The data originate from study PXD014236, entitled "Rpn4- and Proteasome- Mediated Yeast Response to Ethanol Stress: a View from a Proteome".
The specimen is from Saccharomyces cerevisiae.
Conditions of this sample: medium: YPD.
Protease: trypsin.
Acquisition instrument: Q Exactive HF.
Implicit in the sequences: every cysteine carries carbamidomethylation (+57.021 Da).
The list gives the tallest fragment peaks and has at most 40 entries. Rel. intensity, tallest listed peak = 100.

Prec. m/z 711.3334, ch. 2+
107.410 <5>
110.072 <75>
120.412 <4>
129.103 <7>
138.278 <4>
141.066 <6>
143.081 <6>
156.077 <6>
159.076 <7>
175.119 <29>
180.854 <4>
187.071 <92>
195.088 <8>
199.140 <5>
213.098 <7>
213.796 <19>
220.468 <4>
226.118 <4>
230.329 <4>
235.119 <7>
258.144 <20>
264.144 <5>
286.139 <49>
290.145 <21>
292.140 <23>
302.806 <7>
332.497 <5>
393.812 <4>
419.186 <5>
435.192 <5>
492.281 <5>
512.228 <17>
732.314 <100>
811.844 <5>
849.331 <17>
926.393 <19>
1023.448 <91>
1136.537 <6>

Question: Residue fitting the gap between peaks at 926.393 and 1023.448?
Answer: For a gap of 97.055, the match is proline (P), with residue mass 97.053.

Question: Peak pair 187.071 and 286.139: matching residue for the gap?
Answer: The spacing comes out at 99.068. That corresponds to valine (V), residue mass 99.068.

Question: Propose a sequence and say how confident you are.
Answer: GEVLPGHPSEEDR
Confidence: 0.99

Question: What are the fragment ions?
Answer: H immonium = 110.07, a(2)+ = 159.08, y(1)+ = 175.12, b(2)+ = 187.07, GH internal = 195.09, HP internal = 235.12, a(3)+ = 258.14, b(3)+ = 286.14, y(2)+ = 290.15, PGH internal = 292.14, y(3)+ = 419.19, y(7)++ = 435.19, y(9)++ = 512.23, y(6)+ = 732.31, y(8)+ = 926.39, y(9)+ = 1023.45, y(10)+ = 1136.54

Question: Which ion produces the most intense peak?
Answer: For m/z 732.314, the assignment is y(6)+: the last 6 residues (PSEEDR), charge 1+.

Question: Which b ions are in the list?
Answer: b2 and b3.

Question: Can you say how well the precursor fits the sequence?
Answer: A theoretical m/z of 711.3364 puts the error at -4.2 ppm.